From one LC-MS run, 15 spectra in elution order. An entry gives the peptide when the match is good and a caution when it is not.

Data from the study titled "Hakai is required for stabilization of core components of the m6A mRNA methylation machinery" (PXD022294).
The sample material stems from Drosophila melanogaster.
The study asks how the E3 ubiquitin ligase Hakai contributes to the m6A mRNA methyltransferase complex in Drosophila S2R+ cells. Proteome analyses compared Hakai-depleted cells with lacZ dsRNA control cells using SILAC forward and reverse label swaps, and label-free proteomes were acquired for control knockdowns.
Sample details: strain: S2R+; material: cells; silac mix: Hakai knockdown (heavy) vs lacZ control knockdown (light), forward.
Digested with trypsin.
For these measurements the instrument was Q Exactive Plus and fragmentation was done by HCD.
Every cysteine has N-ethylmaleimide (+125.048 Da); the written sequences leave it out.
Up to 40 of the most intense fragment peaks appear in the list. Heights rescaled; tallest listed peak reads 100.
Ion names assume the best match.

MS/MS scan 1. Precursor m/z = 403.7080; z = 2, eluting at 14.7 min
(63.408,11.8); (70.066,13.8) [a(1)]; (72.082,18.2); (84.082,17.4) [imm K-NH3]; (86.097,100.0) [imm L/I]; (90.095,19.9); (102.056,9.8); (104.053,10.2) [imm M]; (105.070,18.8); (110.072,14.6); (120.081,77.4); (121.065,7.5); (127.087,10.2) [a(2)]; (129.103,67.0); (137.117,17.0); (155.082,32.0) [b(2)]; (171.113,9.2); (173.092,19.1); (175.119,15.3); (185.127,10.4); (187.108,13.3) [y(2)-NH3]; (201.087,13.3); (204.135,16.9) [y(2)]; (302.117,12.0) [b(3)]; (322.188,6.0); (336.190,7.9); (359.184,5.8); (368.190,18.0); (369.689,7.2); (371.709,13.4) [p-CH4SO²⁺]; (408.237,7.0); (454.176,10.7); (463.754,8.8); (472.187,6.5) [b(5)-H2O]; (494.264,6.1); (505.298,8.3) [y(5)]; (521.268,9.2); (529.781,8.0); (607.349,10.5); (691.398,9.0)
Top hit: [Delta:H(2)C(2)]-AGM[Oxidation]TSLKG
How sure: 0.30

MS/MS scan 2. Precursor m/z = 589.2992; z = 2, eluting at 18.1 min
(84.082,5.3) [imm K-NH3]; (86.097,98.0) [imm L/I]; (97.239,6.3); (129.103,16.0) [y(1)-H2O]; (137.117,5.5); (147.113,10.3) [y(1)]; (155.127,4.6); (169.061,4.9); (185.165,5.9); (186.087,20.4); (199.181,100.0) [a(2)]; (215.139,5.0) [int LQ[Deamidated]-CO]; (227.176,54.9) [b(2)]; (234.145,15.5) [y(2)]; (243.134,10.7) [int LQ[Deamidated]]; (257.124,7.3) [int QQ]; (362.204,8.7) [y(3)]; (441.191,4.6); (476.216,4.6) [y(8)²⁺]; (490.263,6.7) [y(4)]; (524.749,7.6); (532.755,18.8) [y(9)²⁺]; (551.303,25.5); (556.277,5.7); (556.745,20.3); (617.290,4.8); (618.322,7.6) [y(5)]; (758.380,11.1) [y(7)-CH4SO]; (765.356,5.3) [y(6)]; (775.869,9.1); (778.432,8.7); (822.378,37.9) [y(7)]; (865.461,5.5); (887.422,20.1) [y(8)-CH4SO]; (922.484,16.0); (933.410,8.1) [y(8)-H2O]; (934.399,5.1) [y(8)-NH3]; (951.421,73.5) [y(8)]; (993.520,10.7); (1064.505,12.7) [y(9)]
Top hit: ILQ[Deamidated]GM[Oxidation]QQQSK
How sure: 0.99
Error: +2.5 ppm
Residues the ladder does not order: none

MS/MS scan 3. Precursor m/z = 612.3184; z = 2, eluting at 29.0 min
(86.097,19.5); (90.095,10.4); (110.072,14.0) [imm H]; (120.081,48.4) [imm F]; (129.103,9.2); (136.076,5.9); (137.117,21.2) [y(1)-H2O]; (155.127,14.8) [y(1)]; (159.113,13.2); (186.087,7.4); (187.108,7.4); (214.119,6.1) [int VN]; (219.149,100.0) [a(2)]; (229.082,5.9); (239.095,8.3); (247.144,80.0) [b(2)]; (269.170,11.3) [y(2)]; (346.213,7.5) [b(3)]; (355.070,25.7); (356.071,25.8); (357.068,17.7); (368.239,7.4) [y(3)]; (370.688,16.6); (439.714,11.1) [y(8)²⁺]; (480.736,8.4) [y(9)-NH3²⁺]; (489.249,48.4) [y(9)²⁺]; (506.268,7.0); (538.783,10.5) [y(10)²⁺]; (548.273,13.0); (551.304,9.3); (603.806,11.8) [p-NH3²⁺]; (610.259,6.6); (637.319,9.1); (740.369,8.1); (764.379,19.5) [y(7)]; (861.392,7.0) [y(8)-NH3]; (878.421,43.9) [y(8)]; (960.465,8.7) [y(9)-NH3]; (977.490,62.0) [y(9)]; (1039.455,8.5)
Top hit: FVVNGSHDVNK[Label:13C(6)15N(2)]
How sure: 0.99
Error: +3.0 ppm
Residues the ladder does not order: G5-D8

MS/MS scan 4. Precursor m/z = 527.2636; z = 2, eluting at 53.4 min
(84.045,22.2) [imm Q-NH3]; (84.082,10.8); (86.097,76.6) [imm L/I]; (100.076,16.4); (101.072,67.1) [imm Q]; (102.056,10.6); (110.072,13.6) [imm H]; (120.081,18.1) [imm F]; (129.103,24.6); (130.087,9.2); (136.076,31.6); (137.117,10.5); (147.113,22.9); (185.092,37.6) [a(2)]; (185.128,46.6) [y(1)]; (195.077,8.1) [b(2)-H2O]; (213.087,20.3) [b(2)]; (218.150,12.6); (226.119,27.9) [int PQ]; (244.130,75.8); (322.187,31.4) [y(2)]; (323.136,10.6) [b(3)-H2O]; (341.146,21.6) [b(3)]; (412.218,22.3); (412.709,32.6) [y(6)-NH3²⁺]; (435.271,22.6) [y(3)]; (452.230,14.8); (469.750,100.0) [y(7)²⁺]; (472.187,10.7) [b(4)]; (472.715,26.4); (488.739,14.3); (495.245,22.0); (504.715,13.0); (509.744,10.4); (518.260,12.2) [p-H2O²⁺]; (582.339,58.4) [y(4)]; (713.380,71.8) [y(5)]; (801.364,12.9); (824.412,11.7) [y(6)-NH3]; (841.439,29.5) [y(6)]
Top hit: DPQMFIHR[Label:13C(6)15N(4)]
How sure: 0.99
Error: +2.4 ppm
Residues the ladder does not order: none

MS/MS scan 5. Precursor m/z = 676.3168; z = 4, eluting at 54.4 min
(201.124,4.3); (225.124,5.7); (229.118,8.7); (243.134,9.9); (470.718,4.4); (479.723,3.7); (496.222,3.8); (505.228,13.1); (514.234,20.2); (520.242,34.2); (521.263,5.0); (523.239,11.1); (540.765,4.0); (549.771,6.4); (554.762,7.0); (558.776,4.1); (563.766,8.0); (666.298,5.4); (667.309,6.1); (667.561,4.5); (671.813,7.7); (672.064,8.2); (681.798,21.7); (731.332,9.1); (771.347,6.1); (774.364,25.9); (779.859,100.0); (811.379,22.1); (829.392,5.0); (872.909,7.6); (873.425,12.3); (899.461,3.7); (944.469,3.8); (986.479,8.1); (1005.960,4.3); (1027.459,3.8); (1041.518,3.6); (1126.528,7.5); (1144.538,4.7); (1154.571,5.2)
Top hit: unassigned

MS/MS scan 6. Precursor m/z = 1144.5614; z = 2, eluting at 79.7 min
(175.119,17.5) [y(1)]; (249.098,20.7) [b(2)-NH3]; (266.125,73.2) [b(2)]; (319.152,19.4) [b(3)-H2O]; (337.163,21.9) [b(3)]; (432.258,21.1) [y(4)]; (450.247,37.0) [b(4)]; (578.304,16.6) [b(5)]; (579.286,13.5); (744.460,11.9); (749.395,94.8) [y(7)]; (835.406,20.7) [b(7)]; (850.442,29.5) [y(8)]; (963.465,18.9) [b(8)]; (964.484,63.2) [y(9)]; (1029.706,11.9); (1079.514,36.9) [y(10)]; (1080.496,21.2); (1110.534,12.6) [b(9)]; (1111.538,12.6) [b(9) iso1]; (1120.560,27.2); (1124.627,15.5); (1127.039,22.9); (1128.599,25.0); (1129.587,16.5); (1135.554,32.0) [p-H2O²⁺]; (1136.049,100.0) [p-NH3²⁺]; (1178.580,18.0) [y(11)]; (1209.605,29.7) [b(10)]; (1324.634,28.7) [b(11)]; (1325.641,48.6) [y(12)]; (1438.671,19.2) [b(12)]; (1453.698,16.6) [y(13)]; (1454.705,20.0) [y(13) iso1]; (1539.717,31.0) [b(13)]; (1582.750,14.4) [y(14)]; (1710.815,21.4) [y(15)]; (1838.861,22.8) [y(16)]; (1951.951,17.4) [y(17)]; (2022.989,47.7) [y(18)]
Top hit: HQALQQQ[Deamidated]QFVDNTPGYGSLR
How sure: 0.90
Error: +4.4 ppm
Residues the ladder does not order: H1-Q2, P14-Y16, G17-L19

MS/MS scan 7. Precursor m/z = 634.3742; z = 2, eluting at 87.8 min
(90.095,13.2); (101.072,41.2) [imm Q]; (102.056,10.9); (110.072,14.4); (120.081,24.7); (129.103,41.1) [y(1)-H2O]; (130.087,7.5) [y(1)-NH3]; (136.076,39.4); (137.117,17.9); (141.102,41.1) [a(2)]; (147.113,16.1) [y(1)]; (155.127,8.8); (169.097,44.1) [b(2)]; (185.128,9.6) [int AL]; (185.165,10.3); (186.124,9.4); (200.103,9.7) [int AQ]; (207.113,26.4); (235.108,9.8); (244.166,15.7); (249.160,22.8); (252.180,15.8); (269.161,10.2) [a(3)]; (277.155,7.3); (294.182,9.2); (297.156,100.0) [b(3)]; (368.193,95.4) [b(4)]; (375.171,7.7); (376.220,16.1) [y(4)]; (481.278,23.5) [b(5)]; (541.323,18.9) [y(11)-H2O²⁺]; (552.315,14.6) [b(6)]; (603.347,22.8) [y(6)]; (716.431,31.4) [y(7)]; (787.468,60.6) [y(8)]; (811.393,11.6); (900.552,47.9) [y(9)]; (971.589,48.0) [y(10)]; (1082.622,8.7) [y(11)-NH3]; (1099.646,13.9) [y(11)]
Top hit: [Delta:H(2)C(2)]-AAQALAINISAAK
How sure: 0.85
Error: +3.4 ppm
Residues the ladder does not order: A1-A2, N8-I9, S10-A12

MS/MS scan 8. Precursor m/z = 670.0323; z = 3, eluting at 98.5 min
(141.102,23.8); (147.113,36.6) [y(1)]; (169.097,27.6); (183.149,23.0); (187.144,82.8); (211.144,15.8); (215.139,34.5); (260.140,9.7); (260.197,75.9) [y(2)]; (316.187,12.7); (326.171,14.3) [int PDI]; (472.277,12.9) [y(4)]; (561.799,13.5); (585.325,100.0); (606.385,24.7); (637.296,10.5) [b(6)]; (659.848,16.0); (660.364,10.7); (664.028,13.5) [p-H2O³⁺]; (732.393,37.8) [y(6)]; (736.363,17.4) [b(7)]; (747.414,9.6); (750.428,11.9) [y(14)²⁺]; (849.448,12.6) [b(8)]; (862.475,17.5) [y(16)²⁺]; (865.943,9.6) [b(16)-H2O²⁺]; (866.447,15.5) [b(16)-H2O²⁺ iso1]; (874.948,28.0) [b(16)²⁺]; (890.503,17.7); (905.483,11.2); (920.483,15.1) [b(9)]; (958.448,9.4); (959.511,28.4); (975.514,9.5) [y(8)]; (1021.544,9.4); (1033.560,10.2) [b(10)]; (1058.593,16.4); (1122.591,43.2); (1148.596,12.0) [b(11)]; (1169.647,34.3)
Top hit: [Acetyl]-LESHGAVLALDKPYPDIK
How sure: 0.70

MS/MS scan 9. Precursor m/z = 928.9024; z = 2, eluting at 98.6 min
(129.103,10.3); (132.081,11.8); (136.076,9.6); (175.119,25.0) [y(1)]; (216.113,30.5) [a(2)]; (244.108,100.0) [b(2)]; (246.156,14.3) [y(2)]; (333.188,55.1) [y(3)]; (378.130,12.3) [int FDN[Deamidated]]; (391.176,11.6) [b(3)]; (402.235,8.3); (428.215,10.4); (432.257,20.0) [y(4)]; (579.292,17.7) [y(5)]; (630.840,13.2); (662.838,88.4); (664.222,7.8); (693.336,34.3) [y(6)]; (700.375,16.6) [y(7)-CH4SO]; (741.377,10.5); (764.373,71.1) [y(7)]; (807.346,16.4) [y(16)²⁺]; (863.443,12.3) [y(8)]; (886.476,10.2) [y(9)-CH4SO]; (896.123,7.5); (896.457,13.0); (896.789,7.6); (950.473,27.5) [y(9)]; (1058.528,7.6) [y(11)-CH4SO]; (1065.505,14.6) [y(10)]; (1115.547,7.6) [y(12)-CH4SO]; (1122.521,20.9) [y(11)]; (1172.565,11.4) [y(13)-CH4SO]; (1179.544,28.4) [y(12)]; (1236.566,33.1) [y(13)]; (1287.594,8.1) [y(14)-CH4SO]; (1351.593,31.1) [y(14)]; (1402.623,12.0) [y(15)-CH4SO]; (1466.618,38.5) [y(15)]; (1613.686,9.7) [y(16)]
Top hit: GWFDN[Deamidated]GGGDSVANM[Oxidation]VSAR
How sure: 0.99
Error: +5.8 ppm
Residues the ladder does not order: G1-W2

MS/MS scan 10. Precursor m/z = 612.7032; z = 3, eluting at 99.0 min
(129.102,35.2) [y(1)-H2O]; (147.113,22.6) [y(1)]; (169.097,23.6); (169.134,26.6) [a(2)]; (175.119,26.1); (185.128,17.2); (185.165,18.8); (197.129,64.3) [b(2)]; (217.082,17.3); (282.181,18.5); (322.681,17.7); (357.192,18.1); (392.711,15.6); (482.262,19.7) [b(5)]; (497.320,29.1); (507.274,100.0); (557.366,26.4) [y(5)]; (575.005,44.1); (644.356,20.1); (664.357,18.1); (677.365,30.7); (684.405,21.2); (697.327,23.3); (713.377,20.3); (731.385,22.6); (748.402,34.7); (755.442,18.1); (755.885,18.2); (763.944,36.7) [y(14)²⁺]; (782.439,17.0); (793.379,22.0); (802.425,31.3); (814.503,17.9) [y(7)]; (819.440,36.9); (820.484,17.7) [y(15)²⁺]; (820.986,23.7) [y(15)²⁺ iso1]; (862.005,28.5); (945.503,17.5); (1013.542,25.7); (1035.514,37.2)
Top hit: [Delta:H(2)C(2)]-LGLGDVKDVVEKPTIVK
How sure: 0.25

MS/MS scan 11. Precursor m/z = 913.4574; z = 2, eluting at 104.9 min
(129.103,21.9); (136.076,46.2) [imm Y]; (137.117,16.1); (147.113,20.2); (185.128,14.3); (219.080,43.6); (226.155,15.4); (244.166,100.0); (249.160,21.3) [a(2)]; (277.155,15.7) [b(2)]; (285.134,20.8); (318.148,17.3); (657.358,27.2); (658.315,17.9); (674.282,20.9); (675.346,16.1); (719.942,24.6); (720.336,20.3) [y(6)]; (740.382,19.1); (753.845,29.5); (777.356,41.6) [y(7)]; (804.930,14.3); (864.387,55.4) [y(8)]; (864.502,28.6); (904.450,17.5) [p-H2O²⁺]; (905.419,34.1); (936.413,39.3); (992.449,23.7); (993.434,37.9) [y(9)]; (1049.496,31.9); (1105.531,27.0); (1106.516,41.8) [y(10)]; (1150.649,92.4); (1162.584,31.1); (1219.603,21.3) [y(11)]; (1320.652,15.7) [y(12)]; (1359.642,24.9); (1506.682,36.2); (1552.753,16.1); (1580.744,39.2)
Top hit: YLTQTLLQ[Deamidated]SGPSMETR
How sure: 0.90
Error: +4.1 ppm
Residues the ladder does not order: Y1-L2, T3-Q4, P11-R16

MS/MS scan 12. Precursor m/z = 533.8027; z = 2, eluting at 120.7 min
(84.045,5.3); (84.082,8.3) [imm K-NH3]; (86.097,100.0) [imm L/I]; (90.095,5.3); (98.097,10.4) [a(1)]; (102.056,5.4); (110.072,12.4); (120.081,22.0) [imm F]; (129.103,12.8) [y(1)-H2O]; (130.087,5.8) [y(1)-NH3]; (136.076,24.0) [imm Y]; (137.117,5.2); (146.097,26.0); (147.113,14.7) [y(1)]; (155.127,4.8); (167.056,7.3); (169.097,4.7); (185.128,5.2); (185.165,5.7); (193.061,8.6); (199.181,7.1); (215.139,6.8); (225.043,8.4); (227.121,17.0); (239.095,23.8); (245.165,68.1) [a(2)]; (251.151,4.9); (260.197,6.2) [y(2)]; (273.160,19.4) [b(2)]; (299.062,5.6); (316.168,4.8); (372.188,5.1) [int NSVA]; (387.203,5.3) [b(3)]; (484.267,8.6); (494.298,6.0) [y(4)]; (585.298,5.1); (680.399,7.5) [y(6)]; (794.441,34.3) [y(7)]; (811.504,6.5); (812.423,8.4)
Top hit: [Delta:H(2)C(2)]-VFNSVAYLK
How sure: 0.75

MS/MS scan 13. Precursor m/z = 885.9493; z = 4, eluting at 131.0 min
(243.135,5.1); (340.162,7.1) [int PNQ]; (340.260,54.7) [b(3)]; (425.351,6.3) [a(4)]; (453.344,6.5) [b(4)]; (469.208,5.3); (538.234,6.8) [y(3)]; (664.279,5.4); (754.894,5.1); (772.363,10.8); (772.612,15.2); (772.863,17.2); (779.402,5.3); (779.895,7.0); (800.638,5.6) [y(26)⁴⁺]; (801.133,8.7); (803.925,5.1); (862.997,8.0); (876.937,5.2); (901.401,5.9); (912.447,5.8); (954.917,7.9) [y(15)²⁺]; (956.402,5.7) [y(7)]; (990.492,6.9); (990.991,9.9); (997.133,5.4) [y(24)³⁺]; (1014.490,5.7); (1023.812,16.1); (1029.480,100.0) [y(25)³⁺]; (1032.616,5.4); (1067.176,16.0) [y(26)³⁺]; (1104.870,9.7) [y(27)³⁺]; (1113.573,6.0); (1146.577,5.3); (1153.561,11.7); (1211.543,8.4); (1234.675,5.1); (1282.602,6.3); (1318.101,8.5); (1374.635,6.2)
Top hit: LILLPNQINVHFIDKDGKETYMTTTDYCK selected as M+2
How sure: 0.70
Competing matches: LILLPNQIN[Deamidated]VHFIDKDGKETYMTTTDYCK selected as M+1, 0.15
Deamidation and a 13C precursor both add about 1 Da.

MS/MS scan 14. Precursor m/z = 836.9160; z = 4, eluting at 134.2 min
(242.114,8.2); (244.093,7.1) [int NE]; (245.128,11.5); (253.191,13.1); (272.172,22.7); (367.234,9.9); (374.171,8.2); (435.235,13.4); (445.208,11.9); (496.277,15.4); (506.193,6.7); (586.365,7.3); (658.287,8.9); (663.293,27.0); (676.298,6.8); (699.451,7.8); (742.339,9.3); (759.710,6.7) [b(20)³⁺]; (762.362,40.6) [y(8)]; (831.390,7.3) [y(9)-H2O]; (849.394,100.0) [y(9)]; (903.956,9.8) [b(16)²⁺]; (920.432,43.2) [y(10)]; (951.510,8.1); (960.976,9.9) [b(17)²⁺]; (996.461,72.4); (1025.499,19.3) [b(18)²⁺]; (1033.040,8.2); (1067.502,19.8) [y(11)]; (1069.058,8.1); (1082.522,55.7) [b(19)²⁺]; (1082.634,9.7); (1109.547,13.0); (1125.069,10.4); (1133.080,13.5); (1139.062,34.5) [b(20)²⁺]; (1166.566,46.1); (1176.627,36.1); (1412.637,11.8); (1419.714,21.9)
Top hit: LYETAHDDAINTLHVLNENLFASGDDAGTVK selected as M+1
How sure: 0.90
Residues the ladder does not order: L1-L16, G24-K31

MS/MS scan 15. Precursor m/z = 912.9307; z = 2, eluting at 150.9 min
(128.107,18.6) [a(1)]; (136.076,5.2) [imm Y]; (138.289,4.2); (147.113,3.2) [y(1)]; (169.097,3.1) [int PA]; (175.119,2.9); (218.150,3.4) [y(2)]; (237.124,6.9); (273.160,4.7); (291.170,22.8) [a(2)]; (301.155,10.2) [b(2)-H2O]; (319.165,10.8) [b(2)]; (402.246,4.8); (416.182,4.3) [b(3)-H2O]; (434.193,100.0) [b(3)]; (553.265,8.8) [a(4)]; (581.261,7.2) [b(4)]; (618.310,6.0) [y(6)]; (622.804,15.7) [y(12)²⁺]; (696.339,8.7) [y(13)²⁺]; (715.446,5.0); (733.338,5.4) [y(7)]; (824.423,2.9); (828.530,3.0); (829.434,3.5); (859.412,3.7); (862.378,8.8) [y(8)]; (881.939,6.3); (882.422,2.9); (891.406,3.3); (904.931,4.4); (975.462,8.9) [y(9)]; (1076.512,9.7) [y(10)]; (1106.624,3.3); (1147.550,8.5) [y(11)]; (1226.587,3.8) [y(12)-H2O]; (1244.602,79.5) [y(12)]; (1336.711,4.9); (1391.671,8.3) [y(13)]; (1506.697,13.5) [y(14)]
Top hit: [Acetyl]-IYDFPATLEDAAEEAK
How sure: 0.70